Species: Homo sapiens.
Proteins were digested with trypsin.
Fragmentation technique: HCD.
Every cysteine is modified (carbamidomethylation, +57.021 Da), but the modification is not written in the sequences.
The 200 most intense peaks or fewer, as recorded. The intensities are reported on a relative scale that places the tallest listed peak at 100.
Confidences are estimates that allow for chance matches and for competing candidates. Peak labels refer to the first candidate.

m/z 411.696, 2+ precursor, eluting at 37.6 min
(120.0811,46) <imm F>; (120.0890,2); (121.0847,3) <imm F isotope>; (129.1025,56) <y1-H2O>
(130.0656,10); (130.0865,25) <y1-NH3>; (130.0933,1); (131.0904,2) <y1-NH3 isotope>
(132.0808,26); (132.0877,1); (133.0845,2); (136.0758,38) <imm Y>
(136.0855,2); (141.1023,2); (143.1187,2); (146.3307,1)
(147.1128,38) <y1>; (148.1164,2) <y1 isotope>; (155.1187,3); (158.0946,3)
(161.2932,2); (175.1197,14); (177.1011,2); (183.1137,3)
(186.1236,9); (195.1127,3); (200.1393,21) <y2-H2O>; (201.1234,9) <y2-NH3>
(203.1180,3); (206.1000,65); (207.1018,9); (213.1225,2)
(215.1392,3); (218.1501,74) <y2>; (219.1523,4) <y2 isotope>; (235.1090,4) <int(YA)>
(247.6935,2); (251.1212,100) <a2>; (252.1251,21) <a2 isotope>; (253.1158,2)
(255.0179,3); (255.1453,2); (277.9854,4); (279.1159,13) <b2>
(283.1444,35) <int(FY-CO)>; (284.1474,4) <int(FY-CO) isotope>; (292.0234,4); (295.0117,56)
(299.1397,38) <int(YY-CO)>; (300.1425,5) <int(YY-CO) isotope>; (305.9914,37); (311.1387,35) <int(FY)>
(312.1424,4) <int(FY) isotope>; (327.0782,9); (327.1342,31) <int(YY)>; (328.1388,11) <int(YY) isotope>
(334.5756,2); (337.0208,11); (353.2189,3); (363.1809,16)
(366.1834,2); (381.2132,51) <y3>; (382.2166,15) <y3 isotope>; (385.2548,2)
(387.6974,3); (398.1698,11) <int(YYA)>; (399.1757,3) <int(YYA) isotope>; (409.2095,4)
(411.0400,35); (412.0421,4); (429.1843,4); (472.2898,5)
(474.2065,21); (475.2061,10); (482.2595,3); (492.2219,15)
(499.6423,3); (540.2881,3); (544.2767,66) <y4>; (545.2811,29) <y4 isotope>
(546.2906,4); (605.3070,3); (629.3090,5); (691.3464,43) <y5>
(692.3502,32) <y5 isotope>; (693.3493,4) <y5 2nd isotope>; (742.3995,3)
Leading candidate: MFYYAK
Posterior probability: 0.99
Modified residues: none
Theoretical neutral mass: 821.3782 Da
Explained intensity: 66%
Bonds covered: 5 of 5
From protein: N-arachidonyl glycine receptor (GPR18, Q14330)
Organism: Homo sapiens
Observed mass: 821.377 Da